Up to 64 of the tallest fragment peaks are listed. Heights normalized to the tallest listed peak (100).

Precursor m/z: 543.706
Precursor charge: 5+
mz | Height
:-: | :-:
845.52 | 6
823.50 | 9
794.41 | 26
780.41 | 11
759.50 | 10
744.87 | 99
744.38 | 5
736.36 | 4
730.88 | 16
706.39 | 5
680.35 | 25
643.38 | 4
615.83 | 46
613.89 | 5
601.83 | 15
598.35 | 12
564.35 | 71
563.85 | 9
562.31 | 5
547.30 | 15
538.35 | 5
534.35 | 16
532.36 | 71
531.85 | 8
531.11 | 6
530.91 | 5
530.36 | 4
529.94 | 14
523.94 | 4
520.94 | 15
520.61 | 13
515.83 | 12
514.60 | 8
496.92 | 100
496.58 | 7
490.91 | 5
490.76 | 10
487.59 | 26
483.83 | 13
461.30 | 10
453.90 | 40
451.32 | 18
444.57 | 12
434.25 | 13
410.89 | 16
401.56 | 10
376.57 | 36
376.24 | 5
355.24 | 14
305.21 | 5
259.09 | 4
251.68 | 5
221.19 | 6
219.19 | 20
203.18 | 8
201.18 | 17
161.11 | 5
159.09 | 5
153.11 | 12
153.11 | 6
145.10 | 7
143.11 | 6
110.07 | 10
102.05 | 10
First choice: (itraq8)-EQFDRLHEEVPK(itraq8)M(ox)K(itraq8) (confidence 0.99)
Matched intensity: 69%
Bonds covered: 11 of 13
Annotated peaks: b9^3+ at 496.92 | b9^2+ at 744.87 | y4-CH4SO^2+ at 532.36 | y4^2+ at 564.35 | b7^2+ at 615.83 | b8^3+ at 453.90 | y4^3+ at 376.57 | b10^2+ at 794.41 | b8^2+ at 680.35 | y1 at 451.32 | y2-CH4SO at 534.35 | b7^3+ at 410.89 | b6^2+ at 547.30 | b10^3+ at 529.94 | b1 at 434.25 | y3-CH4SO^2+ at 483.83 | y2 at 598.35 | y3^2+ at 515.83 | b5^2+ at 490.76 | Imm-E at 102.05 | Imm-H at 110.07 | precursor-CH4SO^5+ isotope at 531.11 | precursor-CH4SO^5+ at 530.91 | b12^3+ at 706.39 | y5^2+ at 613.89 | cleaved tag at 305.21 | b2 at 562.31 | internal-EE at 259.09 | b9-NH3^2+ at 736.36 | internal-PK(itraq8) at 530.36

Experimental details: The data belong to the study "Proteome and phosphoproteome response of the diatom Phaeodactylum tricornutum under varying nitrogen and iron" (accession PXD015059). Organism(s): Phaeodactylum tricornutum. Sample details: material: cells; fraction: fraction 2. Note that the instrument was LTQ Orbitrap Velos.